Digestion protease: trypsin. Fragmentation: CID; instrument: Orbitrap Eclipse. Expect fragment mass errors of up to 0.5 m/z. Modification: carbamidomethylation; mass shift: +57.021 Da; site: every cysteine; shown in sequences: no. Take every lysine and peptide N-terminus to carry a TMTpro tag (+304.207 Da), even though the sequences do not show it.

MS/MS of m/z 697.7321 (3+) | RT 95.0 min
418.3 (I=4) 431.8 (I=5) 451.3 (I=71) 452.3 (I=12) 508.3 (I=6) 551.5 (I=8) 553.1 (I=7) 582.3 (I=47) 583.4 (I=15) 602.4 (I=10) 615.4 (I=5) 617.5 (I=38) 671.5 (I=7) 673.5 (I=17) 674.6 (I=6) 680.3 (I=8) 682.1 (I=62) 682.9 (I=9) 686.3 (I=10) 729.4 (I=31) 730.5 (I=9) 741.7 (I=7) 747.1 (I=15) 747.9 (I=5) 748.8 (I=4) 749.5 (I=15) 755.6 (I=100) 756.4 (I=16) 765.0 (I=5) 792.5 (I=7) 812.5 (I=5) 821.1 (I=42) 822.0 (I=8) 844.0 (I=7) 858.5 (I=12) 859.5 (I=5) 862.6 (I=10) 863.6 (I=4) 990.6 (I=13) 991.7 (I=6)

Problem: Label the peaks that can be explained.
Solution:
| m/z | ion |
|---|---|
| 451.3 | y1 +K |
| 582.3 | y2 +M |
| 729.4 | y3 +F |
| 858.5 | y4 +E |
| 551.5 | y6++ +NE |
| 615.4 | y7++ +Q |
| 418.3 | b1 +I |
| 602.4 | b3 +AL |
| 749.5 | b4 +F |
| 862.6 | b5 +L |
| 990.6 | b6 +Q |
| 553.1 | b7++ +N |
| 617.5 | b8++ +E |
| 682.1 | b9++ +E |
| 755.6 | b10++ +F |
| 821.1 | b11++ +M |
| 452.3 | y1 M+1 |
| 583.4 | y2 M+1 |
| 730.5 | y3 M+1 |
| 859.5 | y4 M+1 |
| 863.6 | b5 M+1 |
| 991.7 | b6 M+1 |

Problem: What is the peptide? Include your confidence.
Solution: IALFLQNEEFMK [secure, 99%]

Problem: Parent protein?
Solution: CUE domain-containing protein 1 (CUEDC1, Q9NWM3), residues 236 to 247.

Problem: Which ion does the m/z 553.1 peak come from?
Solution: m/z 553.1 corresponds to b7++, i.e. the first 7 residues (IALFLQN), charge 2+.